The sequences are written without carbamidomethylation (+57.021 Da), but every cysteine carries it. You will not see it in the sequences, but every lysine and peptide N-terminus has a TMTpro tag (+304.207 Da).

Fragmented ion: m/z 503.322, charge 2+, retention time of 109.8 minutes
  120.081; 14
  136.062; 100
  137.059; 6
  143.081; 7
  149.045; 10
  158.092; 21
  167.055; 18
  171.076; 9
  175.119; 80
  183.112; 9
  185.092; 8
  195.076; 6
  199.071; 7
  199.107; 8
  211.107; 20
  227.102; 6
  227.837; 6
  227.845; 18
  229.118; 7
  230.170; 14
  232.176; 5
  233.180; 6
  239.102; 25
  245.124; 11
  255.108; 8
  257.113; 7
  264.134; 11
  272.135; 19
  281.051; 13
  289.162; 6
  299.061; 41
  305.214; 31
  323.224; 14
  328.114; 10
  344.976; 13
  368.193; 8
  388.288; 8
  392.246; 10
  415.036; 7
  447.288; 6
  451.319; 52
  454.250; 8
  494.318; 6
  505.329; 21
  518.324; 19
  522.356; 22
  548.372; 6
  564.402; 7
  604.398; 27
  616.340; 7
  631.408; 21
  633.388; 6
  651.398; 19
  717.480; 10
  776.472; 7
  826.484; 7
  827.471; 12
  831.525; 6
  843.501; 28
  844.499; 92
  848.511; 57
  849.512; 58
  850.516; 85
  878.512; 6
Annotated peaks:
ion	m/z
y1	175.119
b2	447.288
b3	518.324
b4	631.408
b6	831.525
y1-NH3	158.092
y2-NH3	245.124
p-H2O++	494.318
tag ion	305.214
Hits:
1. AAAILSR: 45%
2. AAALISR: 45%

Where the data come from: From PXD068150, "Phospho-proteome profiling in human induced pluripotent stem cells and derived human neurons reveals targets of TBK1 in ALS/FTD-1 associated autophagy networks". Sample species: Homo sapiens. The sample: method: TMTpro 18-plex, Orbitrap HCD MS2. Digestion: trypsin. Ion dissociation was performed by HCD.